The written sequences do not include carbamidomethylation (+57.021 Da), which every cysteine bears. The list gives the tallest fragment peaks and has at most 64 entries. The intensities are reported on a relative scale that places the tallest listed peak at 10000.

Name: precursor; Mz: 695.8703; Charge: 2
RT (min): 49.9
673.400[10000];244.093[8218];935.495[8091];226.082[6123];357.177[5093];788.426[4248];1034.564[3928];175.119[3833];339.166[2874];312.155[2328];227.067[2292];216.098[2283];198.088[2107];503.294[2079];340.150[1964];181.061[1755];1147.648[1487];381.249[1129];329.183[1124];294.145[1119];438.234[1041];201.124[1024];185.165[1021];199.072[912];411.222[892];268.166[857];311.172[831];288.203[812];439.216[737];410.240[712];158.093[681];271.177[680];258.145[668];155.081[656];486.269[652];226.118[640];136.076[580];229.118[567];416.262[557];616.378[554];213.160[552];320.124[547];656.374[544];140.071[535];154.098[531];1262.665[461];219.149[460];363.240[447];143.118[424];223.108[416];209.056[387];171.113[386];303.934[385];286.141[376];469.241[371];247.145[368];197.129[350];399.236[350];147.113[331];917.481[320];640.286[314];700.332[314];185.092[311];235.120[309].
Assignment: QDIVFDGISQIR
Estimated probability: 0.99
Mass error: +0.6 ppm | Matched intensity: 80% | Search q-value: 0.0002 | Stretches of unproven order: none
Ion assignments:
673.400[10000] "y6";244.093[8218] "b2";935.495[8091] "y8";226.082[6123] "b2-H2O";357.177[5093] "b3";788.426[4248] "y7";1034.564[3928] "y9";175.119[3833] "y1";339.166[2874] "b3-H2O";312.155[2328] "?";227.067[2292] "b2-NH3";216.098[2283] "a2";198.088[2107] "?";503.294[2079] "y4";340.150[1964] "b3-NH3";181.061[1755] "?";1147.648[1487] "y10";381.249[1129] "?";329.183[1124] "a3";294.145[1119] "?";438.234[1041] "b4-H2O";201.124[1024] "internal-IS";185.165[1021] "internal-IV-CO";199.072[912] "?";411.222[892] "?";268.166[857] "?";311.172[831] "?";288.203[812] "y2";439.216[737] "b4-NH3";410.240[712] "?";158.093[681] "y1-NH3";271.177[680] "y2-NH3";258.145[668] "internal-GIS";155.081[656] "?";486.269[652] "y4-NH3";226.118[640] "?";136.076[580] "?";229.118[567] "internal-DI";416.262[557] "y3";616.378[554] "y5";213.160[552] "internal-IV";320.124[547] "internal-FDG";656.374[544] "y6-NH3";140.071[535] "?";154.098[531] "?";1262.665[461] "y11";219.149[460] "internal-VF-CO";363.240[447] "?";143.118[424] "internal-GI-CO";223.108[416] "?";209.056[387] "?";171.113[386] "internal-GI";303.934[385] "?";286.141[376] "internal-DGI";469.241[371] "?";247.145[368] "internal-VF";197.129[350] "?";399.236[350] "y3-NH3";147.113[331] "?";917.481[320] "y8-H2O";640.286[314] "?";700.332[314] "b6-H2O";185.092[311] "?";235.120[309] "?".

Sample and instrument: organism=Equus caballus. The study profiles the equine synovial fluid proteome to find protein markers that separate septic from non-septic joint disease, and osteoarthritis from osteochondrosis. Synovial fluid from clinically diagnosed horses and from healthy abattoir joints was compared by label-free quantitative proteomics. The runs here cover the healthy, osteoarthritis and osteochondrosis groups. Sample details: material: synovial fluid; health: osteochondrosis; extract: ProteoMiner low-abundance protein enrichment, on-bead tryptic digest. Cleaved with trypsin. Instrument | Q Exactive.